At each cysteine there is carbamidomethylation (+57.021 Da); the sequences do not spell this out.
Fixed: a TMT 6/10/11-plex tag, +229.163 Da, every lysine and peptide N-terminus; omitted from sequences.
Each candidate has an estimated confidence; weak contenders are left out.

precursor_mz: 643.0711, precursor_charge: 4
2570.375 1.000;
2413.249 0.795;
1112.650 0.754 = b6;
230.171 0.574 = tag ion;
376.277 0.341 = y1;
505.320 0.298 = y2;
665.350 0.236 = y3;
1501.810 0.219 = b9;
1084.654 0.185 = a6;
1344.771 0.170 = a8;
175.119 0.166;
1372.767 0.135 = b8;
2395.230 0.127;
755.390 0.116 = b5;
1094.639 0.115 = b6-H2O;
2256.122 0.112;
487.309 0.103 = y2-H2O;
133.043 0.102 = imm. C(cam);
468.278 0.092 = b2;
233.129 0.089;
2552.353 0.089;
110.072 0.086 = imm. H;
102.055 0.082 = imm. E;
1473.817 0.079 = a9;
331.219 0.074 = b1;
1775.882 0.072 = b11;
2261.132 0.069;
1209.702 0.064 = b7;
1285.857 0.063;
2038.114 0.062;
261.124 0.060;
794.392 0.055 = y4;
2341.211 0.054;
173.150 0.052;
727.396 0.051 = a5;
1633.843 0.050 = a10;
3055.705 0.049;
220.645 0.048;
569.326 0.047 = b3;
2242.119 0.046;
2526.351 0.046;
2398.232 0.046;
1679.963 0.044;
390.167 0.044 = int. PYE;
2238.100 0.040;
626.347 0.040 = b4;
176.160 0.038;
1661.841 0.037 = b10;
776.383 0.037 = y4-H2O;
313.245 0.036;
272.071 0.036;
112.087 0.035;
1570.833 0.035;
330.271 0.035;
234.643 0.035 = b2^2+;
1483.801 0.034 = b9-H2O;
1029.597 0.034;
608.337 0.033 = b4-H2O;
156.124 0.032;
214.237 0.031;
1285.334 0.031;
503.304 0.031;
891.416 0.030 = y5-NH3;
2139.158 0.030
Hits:
- THTGEKPYECNECEK (confidence 99%)
Modifications: only the fixed ones; Elemental formula: C100[13C]12H176N25[15N]3O36S2; Bonds covered: 14 of 14; Protein: Zinc finger protein 37 homolog (ZFP37, Q9Y6Q3); Position in protein: 566-580; Species: Homo sapiens; Residues the ladder does not order: none

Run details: The analysed material came from Homo sapiens. Sample details: strain: iPSC line with NKX2-1 GFP and SFTPC tdTomato reporters; material: iPSC-derived alveolar epithelial type 2 cells; genotype: doxycycline-inducible KRAS G12D in AAVS1; extract: whole proteome; tmt mix: doxycycline vs vehicle. Digestion was done with trypsin. MS instrument: Q Exactive HF-X. The software merged each recognised isotope cluster into one peak at charge 1.